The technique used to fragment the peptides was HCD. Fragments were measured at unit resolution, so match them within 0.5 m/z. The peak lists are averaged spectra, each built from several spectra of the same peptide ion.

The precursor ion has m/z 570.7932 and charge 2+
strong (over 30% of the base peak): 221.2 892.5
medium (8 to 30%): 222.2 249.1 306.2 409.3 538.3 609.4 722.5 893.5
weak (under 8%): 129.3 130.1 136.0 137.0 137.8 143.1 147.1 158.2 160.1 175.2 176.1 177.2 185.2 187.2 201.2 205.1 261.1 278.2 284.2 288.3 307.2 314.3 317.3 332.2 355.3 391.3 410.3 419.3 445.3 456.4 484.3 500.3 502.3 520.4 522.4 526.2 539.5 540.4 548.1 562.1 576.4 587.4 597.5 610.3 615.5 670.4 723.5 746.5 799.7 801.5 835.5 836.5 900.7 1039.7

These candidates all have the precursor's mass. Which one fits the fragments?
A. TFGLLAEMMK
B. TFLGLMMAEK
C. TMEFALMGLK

A.

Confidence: 99%
Peak assignments: 221.2 = a2, 892.5 = y8, 722.5 = y6, 306.2 = b3, 609.4 = y5, 249.1 = b2, 893.5 = y8 isotope, 409.3 = y3, 538.3 = y4, 147.1 = y1, 723.5 = y6 isotope, 288.3 = b3-H2O, 610.3 = y5 isotope, 130.1 = y1-NH3, 419.3 = b4, 1039.7 = y9, 410.3 = y3 isotope